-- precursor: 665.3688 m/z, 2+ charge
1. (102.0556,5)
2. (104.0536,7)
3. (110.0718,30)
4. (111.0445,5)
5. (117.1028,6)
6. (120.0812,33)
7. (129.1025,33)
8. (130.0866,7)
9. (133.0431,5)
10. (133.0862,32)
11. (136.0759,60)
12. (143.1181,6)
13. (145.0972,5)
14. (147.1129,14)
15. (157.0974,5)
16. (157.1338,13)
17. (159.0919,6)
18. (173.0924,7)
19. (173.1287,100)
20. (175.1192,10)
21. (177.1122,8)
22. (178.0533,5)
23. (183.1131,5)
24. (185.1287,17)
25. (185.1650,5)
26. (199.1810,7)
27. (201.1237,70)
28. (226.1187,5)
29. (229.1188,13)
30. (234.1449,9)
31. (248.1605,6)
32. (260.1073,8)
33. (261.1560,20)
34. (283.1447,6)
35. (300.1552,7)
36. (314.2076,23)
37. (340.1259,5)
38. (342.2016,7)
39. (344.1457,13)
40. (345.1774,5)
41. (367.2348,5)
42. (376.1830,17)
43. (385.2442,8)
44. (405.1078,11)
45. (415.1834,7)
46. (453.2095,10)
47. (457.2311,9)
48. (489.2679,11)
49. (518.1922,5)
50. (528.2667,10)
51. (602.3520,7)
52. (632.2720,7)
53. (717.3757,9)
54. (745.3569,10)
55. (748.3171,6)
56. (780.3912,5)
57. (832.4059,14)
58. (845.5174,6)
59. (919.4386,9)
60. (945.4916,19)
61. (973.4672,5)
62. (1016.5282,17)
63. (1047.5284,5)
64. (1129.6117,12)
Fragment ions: y1-H2O = 129.10; y1-NH3 = 130.09; y1 = 147.11; internal-LA-CO = 157.13; a2 = 173.13; b2-H2O = 183.11; internal-LA = 185.13; b2 = 201.12; internal-LD = 229.12; y2 = 261.16; internal-ALD = 300.16; b3 = 314.21; internal-DLI = 342.20; internal-LDD = 344.15; b4-H2O = 367.23; y3 = 376.18; b4 = 385.24; internal-ALDD = 415.18; internal-LDDL = 457.23; y4 = 489.27; y5 = 602.35; y6 = 717.38; y7 = 832.41; y8 = 945.49; y9 = 1016.53; y10 = 1129.61
Best match: SILALDDLIDNK, 99%
Elemental formula: C58H100N14O21
Share of listed intensity explained: 56%
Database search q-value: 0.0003
Order taken from the database: S1-I2

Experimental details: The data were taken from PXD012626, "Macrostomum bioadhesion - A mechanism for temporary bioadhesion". organism=Macrostomum lignano. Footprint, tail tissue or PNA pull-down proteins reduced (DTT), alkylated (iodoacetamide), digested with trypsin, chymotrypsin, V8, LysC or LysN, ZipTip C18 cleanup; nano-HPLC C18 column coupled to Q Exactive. Recorded for this sample: strain: DV1; material: tail tissue; extract: deglycosylated. The digesting enzyme was trypsin. Recorded with HCD fragmentation (instrument: Q Exactive).